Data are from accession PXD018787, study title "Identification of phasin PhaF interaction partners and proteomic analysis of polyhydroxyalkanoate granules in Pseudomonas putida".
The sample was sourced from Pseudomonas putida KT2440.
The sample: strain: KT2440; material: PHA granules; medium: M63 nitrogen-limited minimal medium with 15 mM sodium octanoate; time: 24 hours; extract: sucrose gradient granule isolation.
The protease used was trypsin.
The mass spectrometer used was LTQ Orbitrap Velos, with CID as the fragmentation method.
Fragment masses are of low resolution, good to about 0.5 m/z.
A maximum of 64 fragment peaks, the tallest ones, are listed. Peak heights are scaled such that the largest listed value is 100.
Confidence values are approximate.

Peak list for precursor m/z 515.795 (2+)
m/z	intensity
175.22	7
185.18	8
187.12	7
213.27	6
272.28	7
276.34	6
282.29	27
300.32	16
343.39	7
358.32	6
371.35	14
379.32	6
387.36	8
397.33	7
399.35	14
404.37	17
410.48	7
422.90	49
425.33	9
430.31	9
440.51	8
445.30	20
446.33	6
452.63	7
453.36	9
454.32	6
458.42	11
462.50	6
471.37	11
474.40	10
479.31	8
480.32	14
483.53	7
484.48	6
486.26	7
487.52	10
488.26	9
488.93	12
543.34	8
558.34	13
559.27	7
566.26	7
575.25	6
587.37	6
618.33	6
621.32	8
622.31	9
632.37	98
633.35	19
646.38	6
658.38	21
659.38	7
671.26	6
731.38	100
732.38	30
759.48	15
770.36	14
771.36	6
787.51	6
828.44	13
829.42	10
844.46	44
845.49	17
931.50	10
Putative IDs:
#1 VSIVDIQTR (0.50)
#2 VSIVDLQTR (0.50)
The sequence fits with Ile and with Leu.
Labelled peaks, taking the likeliest candidate:
175.22  y1 +R
276.34  y2 +T
404.37  y3 +Q
632.37  y5 +DI
731.38  y6 +V
844.46  y7 +I
422.90  y7^2
931.50  y8 +S
187.12  b2 +VS
300.32  b3 +I
399.35  b4 +V
387.36  y3-NH3
282.29  b3-H2O
272.28  a3
633.35  y5+i
732.38  y6+i
845.49  y7+i